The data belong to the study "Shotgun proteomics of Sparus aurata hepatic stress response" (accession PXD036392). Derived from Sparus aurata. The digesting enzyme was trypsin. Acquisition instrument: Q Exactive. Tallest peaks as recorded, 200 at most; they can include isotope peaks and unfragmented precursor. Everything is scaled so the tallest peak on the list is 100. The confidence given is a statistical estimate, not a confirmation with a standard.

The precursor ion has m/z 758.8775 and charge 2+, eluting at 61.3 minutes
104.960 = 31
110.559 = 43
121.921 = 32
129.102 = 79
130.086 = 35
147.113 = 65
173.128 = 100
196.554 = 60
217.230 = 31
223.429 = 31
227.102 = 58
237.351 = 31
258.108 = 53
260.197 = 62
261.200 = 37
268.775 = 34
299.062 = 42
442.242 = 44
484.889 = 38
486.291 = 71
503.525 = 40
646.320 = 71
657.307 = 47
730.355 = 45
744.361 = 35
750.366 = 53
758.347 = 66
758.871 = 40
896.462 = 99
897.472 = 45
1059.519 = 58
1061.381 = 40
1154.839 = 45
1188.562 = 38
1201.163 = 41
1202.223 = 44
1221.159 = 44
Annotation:
m/z 129.10: y1-H2O
m/z 130.09: y1-NH3
m/z 147.11: y1
m/z 173.13: a2
m/z 260.20: y2
m/z 486.29: y4
m/z 646.32: y5
m/z 750.37: precursor-NH3 2+
m/z 758.87: precursor 2+
m/z 896.46: y7
m/z 897.47: y7 iso1
m/z 1059.52: y8
m/z 1188.56: y9
Candidate sequences:
1. SLQEYHIC[+57.0215]PELK: 0.99
Modifications: carbamidomethylation on C8
Formula: C67H105N17O21S
Mass error: +0.8 ppm
Share of listed intensity explained: 45%
Bond coverage: 7 of 11
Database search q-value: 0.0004
Observed mass: 1515.740 Da
Stretches of unproven order: S1-Q3, H6-I7, P9-E10